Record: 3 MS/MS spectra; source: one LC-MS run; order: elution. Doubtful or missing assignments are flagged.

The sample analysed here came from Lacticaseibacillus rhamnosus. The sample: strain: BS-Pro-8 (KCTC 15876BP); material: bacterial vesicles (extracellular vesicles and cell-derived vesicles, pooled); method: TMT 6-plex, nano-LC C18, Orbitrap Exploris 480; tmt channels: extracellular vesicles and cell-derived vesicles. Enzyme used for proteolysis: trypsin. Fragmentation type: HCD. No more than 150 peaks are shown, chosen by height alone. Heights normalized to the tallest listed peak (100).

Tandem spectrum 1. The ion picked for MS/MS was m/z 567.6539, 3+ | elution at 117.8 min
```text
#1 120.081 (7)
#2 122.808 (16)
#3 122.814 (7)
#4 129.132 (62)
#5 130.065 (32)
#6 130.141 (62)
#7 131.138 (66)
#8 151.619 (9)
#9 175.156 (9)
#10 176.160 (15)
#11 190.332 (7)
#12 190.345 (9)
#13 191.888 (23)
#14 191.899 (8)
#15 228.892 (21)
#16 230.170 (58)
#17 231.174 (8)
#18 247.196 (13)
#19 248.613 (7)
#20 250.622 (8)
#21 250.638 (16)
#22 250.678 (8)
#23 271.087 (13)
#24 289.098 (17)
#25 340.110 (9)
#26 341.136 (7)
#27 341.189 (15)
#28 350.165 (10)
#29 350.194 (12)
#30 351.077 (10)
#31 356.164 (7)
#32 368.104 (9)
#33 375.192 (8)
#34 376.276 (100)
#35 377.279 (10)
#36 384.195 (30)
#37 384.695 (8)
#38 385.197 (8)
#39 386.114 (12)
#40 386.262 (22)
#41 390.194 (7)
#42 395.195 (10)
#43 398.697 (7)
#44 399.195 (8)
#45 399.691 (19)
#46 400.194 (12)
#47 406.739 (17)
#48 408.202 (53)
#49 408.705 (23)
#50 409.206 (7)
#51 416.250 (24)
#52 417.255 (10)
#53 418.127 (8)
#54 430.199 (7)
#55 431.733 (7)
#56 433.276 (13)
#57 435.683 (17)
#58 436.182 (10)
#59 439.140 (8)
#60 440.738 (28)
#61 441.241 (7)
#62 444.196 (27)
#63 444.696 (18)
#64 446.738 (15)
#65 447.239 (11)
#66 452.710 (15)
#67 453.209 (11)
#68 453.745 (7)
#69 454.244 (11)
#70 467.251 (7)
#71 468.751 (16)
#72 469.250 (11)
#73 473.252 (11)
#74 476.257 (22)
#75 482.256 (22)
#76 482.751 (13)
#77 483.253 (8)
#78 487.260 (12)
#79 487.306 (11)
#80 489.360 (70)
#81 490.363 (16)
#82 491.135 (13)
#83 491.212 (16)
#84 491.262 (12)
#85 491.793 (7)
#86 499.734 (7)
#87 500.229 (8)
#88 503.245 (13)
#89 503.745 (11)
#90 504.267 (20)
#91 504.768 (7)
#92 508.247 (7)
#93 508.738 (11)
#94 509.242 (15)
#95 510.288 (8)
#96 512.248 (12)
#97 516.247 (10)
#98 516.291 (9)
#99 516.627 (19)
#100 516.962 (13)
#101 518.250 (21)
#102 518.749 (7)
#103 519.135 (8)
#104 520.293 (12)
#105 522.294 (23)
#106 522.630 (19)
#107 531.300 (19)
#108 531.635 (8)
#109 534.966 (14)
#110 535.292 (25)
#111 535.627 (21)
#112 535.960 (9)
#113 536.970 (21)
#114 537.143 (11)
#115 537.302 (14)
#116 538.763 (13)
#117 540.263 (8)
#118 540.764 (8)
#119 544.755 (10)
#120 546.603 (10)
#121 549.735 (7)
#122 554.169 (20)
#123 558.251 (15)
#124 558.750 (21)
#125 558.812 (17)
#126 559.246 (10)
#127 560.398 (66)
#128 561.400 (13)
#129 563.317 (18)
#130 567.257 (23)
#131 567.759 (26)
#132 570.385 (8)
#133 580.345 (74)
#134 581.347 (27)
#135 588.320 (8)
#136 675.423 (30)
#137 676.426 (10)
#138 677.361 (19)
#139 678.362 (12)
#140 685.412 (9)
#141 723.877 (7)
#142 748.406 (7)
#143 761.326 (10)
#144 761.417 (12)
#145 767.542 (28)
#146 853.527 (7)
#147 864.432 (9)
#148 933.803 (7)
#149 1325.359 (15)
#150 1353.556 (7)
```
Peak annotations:
m/z 376.28: y1
m/z 489.36: y2
m/z 131.14: reporter ion
m/z 560.40: y3
m/z 130.14: reporter ion
m/z 129.13: reporter ion
m/z 230.17: cleaved tag
m/z 677.36: y11-NH3^2
m/z 531.30: b3
m/z 406.74: y5^2
m/z 490.36: y2+i
m/z 341.19: y4-H2O^2
m/z 561.40: y3+i
m/z 350.19: y4^2
m/z 377.28: y1+i
m/z 231.17: cleaved tag+i
m/z 491.79: y7^2
Rank 1: [+229.1629]-TAETSGLIDALK[+229.1629] + an aluminium ion in place of three protons (+23.958 Da) (site open)
ID confidence: probable, 90%
Observed mass: 1699.940 Da

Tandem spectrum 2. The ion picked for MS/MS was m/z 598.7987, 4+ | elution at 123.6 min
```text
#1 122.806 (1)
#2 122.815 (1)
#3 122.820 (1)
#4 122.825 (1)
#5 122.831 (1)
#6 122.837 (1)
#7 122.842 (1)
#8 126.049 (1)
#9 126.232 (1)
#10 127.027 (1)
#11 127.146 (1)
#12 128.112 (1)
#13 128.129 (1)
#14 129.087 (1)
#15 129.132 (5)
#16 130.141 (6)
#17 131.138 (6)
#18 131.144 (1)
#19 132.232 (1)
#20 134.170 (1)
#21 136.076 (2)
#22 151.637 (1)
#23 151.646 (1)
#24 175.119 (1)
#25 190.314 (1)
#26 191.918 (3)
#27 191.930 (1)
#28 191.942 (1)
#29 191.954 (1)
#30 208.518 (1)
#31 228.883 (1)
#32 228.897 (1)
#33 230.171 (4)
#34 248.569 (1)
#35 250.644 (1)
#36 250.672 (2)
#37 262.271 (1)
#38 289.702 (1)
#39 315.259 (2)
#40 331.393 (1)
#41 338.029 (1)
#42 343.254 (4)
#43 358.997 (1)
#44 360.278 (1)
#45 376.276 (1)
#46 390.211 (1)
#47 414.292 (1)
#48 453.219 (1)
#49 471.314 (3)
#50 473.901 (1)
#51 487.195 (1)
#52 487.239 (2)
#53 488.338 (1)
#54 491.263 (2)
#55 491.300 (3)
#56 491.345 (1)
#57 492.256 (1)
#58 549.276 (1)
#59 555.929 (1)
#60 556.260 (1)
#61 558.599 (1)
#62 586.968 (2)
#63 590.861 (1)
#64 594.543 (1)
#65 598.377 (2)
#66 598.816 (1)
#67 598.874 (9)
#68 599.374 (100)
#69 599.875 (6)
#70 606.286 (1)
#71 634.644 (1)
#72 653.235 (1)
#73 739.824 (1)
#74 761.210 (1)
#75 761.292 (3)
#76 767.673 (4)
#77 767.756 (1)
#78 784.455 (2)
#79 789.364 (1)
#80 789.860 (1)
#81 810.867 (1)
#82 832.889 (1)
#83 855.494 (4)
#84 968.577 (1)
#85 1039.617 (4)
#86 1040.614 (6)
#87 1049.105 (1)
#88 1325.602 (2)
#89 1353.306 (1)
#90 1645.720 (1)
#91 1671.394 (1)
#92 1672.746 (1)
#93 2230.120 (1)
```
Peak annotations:
m/z 131.14: reporter ion
m/z 130.14: reporter ion
m/z 129.13: reporter ion
m/z 343.25: b1
m/z 230.17: cleaved tag
m/z 471.31: b2
m/z 136.08: Imm-Y
m/z 491.26: y4
m/z 315.26: a1
m/z 549.28: y9^2
m/z 789.86: y13^2+i
m/z 175.12: y1
m/z 789.36: y13^2
m/z 594.54: precursor-NH3^4
m/z 390.21: y3
m/z 832.89: y14^2
m/z 131.14: reporter ion
m/z 128.13: reporter ion
Rank 1: [+229.1629]-LQQESGYPYIINIDTTNR and a calcium ion in place of two protons (+37.947 Da), position not fixed by the fragments
ID confidence: possible, 40%
Not ruled out: other [possible, 60%]
Observed mass: 2391.166 Da

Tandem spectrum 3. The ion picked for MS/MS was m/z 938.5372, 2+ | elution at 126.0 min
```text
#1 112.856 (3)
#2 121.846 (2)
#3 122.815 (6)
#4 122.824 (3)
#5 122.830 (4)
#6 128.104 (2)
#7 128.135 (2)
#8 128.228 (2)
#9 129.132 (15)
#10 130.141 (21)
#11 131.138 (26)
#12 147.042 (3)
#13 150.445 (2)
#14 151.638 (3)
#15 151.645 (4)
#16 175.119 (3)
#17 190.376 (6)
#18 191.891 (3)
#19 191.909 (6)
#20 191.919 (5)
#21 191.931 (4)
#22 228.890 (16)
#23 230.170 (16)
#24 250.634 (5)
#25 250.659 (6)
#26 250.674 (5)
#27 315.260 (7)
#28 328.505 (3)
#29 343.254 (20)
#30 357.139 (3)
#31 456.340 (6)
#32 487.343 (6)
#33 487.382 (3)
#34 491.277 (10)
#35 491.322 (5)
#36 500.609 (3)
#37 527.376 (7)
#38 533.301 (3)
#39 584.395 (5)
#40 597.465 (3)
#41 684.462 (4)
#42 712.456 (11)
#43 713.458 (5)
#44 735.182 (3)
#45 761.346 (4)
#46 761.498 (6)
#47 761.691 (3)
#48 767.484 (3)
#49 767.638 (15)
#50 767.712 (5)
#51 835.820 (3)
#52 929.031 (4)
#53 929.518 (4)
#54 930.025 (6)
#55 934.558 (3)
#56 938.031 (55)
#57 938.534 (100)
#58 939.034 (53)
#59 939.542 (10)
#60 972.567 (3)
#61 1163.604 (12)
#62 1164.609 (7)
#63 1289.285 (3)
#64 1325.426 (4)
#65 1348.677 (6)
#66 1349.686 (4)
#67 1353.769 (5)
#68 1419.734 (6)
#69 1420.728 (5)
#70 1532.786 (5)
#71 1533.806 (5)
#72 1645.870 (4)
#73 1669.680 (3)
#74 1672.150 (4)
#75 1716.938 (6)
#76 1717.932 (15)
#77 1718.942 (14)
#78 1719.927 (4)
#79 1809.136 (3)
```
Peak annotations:
m/z 938.53: precursor^2+i
m/z 938.03: precursor^2
m/z 939.03: precursor^2+2i
m/z 131.14: reporter ion
m/z 130.14: reporter ion
m/z 343.25: b1
m/z 230.17: cleaved tag
m/z 129.13: reporter ion
m/z 1163.60: y10
m/z 712.46: b5
m/z 939.54: precursor^2+3i
m/z 527.38: b3
m/z 1164.61: y10+i
m/z 315.26: a1
m/z 1419.73: y13
m/z 930.03: precursor-NH3^2+i
m/z 1348.68: y12
m/z 456.34: b2
m/z 1420.73: y13+i
m/z 1532.79: y14
m/z 584.40: b4
m/z 713.46: b5+i
m/z 929.03: precursor-H2O^2
m/z 929.52: precursor-NH3^2
m/z 684.46: a5
m/z 1349.69: y12+i
m/z 175.12: y1
m/z 533.30: y5
m/z 972.57: b7
m/z 128.14: reporter ion
Rank 1: [+229.1629]-LLAGQPYIQETLSGR via the M+1 peak
ID confidence: confident, 99%
Intensity explained: 64% | Observed mass: 1875.060 Da (M+1 peak) | Residues whose order the peaks leave open: P6-Y7, I8-E10, T11-G14